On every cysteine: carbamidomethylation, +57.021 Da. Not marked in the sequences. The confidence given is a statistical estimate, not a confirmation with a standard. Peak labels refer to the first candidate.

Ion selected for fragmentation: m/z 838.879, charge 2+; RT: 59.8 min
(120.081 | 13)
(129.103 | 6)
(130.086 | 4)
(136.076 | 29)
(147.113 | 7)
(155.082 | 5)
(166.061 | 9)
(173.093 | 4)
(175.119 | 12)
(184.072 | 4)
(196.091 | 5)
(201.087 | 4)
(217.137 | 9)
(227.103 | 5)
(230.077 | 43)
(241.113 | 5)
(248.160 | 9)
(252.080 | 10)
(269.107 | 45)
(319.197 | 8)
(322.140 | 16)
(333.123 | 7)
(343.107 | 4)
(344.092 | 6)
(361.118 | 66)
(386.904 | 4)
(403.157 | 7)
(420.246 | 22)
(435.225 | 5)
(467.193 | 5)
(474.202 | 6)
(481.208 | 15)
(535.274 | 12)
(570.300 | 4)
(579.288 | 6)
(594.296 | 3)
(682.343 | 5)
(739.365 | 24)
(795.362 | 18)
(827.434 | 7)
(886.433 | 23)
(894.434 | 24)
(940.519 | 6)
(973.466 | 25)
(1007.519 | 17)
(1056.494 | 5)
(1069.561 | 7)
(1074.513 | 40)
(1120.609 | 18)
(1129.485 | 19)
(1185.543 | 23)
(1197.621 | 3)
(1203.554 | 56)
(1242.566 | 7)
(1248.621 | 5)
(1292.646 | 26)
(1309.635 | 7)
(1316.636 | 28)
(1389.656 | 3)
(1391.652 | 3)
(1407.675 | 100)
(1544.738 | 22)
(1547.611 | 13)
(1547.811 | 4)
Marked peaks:
y1: 147.11
y2: 248.16
y3: 319.20
y4: 420.25
y5: 535.27
y6: 682.34
y7: 739.37
y8: 886.43
y9: 973.47
y10: 1074.51
y11: 1203.55
y12: 1316.64
b2: 230.08
b3: 361.12
b4: 474.20
y1-18: 129.10
y1-17: 130.09
y10-18: 1056.49
y11-18: 1185.54
b3-18: 343.11
b3-17: 344.09
a3: 333.12
TA-18 internal: 155.08
TA internal: 173.09
FGFD internal: 467.19
imm(F): 120.08
Potential peptides:
#1 NDMIETSFGFDTATK: very strong, 99%
Modified residues: none | Calculated monoisotopic mass: 1675.7400 Da | Bond coverage: 13 of 14 | Protein: Pyrophosphate--fructose 6-phosphate 1-phosphotransferase (pfp, A0A0B7GS32) | Measured neutral mass: 1675.743 Da

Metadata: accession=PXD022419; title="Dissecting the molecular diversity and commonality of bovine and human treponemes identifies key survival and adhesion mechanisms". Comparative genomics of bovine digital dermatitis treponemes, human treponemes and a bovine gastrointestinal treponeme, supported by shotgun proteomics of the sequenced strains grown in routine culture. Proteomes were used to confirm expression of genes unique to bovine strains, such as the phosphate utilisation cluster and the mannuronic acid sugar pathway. Sample conditions: organism: Treponema phagedenis; material: cell pellet. Proteolysis was carried out with trypsin. Acquired on Q Exactive.